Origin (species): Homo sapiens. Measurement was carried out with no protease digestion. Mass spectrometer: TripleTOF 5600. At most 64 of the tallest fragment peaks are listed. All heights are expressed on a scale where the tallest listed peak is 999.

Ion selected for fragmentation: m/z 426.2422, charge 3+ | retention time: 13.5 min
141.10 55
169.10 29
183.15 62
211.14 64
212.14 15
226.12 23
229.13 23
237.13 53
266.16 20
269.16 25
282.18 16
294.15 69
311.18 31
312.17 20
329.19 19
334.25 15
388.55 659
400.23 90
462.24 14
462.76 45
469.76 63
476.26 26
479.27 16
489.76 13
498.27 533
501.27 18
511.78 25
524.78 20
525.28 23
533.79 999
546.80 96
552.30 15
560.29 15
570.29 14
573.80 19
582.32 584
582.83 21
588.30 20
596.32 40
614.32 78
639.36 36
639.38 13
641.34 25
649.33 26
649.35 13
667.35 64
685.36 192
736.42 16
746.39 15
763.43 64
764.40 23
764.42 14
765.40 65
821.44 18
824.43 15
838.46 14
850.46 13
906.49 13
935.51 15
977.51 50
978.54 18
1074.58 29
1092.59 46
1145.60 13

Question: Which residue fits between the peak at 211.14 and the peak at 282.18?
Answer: The spacing comes out at 71.04. That corresponds to alanine (A), residue mass 71.04.

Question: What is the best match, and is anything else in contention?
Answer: LPAGPRPSTPGRA - 99%

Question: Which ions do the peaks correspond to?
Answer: 141.10: internal PA-CO | 169.10: internal PA | 183.15: a2 | 211.14: b2 | 226.12: internal PAG | 229.13: y2-NH3 | 282.18: b3 | 311.18: internal GPR | 388.55: y12+++ | 400.23: y4 | 469.76: y9++ | 479.27: b10-NH3++ | 489.76: y10-NH3++ | 498.27: y10++ | 501.27: y5 | 524.78: y11-H2O++ | 525.28: y11-NH3++ | 533.79: y11++ | 570.29: y6-H2O | 573.80: y12-NH3++ | 582.32: y12++ | 588.30: y6 | 596.32: internal PSTPGR | 667.35: y7-H2O | 685.36: y7 | 824.43: y8-NH3 | 977.51: y10-H2O | 1145.60: y12-H2O